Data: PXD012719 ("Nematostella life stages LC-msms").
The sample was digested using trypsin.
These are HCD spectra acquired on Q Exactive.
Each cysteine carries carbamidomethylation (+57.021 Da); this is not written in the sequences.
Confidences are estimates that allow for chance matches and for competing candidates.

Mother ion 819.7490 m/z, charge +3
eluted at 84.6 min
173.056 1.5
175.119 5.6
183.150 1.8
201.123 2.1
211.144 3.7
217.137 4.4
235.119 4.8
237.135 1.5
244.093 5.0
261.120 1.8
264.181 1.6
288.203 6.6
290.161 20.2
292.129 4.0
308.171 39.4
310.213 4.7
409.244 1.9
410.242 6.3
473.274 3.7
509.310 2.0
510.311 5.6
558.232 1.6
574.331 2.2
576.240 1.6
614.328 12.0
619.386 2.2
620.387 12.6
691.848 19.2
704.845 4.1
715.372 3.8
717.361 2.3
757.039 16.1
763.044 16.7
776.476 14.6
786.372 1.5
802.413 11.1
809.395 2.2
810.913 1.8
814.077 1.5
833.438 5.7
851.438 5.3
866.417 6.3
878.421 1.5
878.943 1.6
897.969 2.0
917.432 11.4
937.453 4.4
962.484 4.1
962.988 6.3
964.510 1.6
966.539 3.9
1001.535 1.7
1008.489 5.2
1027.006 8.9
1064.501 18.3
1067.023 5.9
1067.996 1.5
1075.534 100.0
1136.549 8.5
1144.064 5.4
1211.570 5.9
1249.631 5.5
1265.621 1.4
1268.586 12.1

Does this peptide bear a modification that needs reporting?
No reportable modification.

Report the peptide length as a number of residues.
Residue count: 21.

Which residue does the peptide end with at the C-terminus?
R, arginine.

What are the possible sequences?
AVHPEEELRGFAQYQQGIQTR
Probability correct: 99%
Competing matches: none

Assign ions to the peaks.
175.119 is y1 | 235.119 is int(HP) | 237.135 is int(VH) | 290.161 is b3-H2O | 292.129 is int(QY) | 308.171 is b3 | 574.331 is y5 | 717.361 is y18³⁺ | 763.044 is y19³⁺ | 814.077 is precursor-NH3³⁺ | 833.438 is y14²⁺ | 878.421 is b15²⁺ | 897.969 is y15²⁺ | 962.484 is y16²⁺ | 962.988 is y16²⁺ M+1 | 1027.006 is y17²⁺ | 1067.023 is y18-NH3²⁺ | 1075.534 is y18²⁺ | 1144.064 is y19²⁺ | 1265.621 is b11